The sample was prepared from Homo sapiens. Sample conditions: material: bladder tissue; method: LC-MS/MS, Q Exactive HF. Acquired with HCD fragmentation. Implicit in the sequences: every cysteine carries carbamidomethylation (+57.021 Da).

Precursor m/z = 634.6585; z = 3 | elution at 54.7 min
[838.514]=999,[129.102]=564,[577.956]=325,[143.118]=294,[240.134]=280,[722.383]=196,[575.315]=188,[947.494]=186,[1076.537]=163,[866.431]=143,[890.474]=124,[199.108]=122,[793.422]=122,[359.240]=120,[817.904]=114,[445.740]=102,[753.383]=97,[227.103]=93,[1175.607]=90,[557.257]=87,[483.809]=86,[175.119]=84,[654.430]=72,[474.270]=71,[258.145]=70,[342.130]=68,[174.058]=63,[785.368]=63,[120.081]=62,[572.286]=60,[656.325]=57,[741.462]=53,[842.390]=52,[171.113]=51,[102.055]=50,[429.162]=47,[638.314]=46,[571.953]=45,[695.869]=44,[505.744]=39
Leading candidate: GIPEDSKVEGPAFTDAIR
Confidence in the match: confident, 99%
Modified residues: none
Theoretical neutral mass: 1900.9531 Da
Error: +0.3 ppm
Intensity explained: 55%
Bond coverage: 14 of 17
Protein: Protein Niban 2 (NIBAN2, Q96TA1)
Location: 197-214
Species: Homo sapiens
Neutral mass: 1900.954 Da
Order taken from the database: G1-I2, S6-K7, A16-I17
Peaks accounted for:
[838.514]=999 (?),[129.102]=564 (?),[577.956]=325 (y16^3),[143.118]=294 (a2),[240.134]=280 (?),[722.383]=196 (y6),[575.315]=188 (y5),[947.494]=186 (y9),[1076.537]=163 (y10),[866.431]=143 (y16^2),[890.474]=124 (y8),[199.108]=122 (int. PE-CO),[793.422]=122 (y7),[359.240]=120 (y3),[817.904]=114 (y15^2),[445.740]=102 (y8^2),[753.383]=97 (y14^2),[227.103]=93 (int. PE),[1175.607]=90 (y11),[557.257]=87 (int. PEDSK),[483.809]=86 (?),[175.119]=84 (y1),[654.430]=72 (?),[474.270]=71 (y4),[258.145]=70 (?),[342.130]=68 (int. PED),[174.058]=63 (?),[785.368]=63 (?),[120.081]=62 (Imm-F),[572.286]=60 (?),[656.325]=57 (int. PEDSKV),[741.462]=53 (?),[842.390]=52 (?),[171.113]=51 (b2),[102.055]=50 (Imm-E),[429.162]=47 (int. PEDS),[638.314]=46 (?),[571.953]=45 (?),[695.869]=44 (y13^2),[505.744]=39 (?)